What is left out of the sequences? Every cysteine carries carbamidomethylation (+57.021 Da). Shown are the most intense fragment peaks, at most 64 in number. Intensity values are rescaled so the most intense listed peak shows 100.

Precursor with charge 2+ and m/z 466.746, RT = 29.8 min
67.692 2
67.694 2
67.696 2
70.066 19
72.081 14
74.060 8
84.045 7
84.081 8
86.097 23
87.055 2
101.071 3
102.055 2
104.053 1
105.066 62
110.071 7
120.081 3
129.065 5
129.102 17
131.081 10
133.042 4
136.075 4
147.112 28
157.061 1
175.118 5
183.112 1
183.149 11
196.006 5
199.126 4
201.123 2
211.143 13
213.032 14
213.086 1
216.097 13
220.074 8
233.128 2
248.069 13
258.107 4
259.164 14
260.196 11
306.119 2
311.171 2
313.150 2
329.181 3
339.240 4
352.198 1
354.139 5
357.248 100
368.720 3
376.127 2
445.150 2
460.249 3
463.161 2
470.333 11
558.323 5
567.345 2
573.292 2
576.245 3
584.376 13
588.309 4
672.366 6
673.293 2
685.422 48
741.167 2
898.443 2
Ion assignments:
mz,ion
147.112,y1 +K
260.196,y2 +L
357.248,y3 +P
470.333,y4 +I
584.376,y5 +N
685.422,y6 +T
248.069,b2 +SC
463.161,b4 +TN
576.245,b5 +I
673.293,b6 +P
129.102,y1-H2O
339.240,y3-H2O
567.345,y5-NH3
445.150,b4-H2O
220.074,a2
183.149,internal-IP-CO
211.143,internal-IP
216.097,internal-TN
311.171,internal-TNI-H2O
329.181,internal-TNI
376.127,internal-CTN
70.066,immonium P
74.060,immonium T
84.081,immonium K-NH3
86.097,immonium L/I
87.055,immonium N
133.042,immonium C(cam)
Rank 1: SCTNIPLK, 0.99
Calculated mass: 931.4797 Da; Explained intensity: 63%; Backbone bonds with an ion: 6 of 7; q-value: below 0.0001; Protein match: Putative vacuolar protein sorting 26, vps26 (A0A3Q0KV65); Position in protein: 20-27; Organism: Schistosoma mansoni

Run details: The sample comes from Schistosoma mansoni. Recorded for this sample: material: esophageal fragment of adult worm; time: adult, 45 days after mouse infection. Proteolytic enzyme: trypsin. Acquired on Q Exactive HF.